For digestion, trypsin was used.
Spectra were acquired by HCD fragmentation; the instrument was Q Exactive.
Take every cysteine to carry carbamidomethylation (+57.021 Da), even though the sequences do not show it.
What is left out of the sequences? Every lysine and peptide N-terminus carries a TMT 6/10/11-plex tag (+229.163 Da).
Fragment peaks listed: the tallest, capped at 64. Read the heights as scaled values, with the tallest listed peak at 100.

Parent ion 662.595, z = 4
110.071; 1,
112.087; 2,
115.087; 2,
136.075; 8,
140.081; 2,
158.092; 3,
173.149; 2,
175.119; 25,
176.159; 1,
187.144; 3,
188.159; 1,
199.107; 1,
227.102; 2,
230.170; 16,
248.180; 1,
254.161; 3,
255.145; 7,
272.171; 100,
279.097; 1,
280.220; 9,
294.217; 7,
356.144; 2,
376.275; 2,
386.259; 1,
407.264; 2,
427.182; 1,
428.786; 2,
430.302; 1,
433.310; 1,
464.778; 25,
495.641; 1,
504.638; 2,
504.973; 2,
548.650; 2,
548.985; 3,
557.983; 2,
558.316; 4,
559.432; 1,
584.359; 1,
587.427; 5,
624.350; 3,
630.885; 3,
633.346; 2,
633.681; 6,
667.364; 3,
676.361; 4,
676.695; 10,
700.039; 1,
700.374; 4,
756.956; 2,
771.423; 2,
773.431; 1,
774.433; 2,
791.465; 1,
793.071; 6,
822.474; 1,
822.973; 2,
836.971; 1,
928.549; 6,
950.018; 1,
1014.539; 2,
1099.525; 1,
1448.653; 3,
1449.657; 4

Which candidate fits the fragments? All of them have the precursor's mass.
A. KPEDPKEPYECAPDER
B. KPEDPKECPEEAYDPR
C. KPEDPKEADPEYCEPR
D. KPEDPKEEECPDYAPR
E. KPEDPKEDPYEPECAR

Result: B, KPEDPKECPEEAYDPR. In terms of matched b and y ions, the counts are 7 for A, 12 for B, 9 for C, 9 for D and 7 for E.

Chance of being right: 99%
Interpreted peaks:
R-NH3 immonium	112.09
Y immonium	136.08
y1-NH3	158.09
y1	175.12
internal PE-CO	199.11
internal PE	227.10
cleaved tag	230.17
y2-H2O	254.16
y2-NH3	255.15
y2	272.17
internal YD	279.10
b1++	294.22
internal PEE	356.14
b3++	407.26
internal PEEA	427.18
b4++	464.78
b7+++	504.64
b7+++ M+1	504.97
b8+++	557.98
b8+++ M+1	558.32
a1	559.43
internal PKE	584.36
b1	587.43
b10+++	633.35
b10+++ M+1	633.68
b11+++	676.36
b12+++	700.04
b4	928.55